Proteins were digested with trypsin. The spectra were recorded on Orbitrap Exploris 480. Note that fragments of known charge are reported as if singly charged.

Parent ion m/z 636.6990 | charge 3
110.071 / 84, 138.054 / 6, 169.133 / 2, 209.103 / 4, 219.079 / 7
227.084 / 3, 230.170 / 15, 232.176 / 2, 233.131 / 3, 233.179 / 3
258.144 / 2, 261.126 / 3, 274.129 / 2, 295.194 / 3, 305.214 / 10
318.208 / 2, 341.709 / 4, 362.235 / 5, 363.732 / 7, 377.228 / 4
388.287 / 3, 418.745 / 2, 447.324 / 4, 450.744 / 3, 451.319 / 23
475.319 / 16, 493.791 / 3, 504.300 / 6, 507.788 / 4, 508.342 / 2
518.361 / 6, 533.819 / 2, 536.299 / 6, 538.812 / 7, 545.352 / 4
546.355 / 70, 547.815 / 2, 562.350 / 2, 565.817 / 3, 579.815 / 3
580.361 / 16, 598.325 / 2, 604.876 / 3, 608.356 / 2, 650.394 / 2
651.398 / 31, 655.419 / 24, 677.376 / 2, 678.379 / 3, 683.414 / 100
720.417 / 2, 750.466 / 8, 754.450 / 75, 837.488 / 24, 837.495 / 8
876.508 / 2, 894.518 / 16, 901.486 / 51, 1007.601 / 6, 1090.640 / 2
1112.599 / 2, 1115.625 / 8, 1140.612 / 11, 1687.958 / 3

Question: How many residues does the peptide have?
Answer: Residues: 13.

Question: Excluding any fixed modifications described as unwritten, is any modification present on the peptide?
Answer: Yes, report a TMTpro tag on the N-terminus, oxidation on M6 and a TMTpro tag on K13.

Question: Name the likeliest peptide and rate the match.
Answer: [TMTpro]-GLAHAM[Oxidation]LGSVAEK[TMTpro] (99%)

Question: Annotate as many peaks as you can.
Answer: 110.071 -> immonium H, 209.103 -> internal AH, 219.079 -> internal AM[Oxidation], 233.131 -> internal M[Oxidation]L-CO, 258.144 -> internal LGS, 261.126 -> internal M[Oxidation]L, 305.214 -> intact tag, 362.235 -> b_1+, 447.324 -> a_2+, 451.319 -> y_1+, 475.319 -> b_2+, 504.300 -> y_7++, 507.788 -> b_7++, 518.361 -> a_3+, 536.299 -> b_8++, 546.355 -> b_3+, 562.350 -> y_2-H2O+, 579.815 -> b_9++, 580.361 -> y_2+, 651.398 -> y_3+, 655.419 -> a_4+, 683.414 -> b_4+, 750.466 -> y_4+, 754.450 -> b_5+, 837.488 -> b_6-CH4SO+, 837.495 -> y_5+, 876.508 -> y_6-H2O+, 894.518 -> y_6+, 901.486 -> b_6+, 1007.601 -> y_7+, 1090.640 -> y_8-CH4SO+, 1140.612 -> b_9-H2O+

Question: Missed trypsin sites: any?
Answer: It has none.

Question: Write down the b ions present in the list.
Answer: b1, b2, b3, b4, b5, b6, b7, b8 and b9.

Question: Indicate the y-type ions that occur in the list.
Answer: y1, y2, y3, y4, y5, y6 and y7.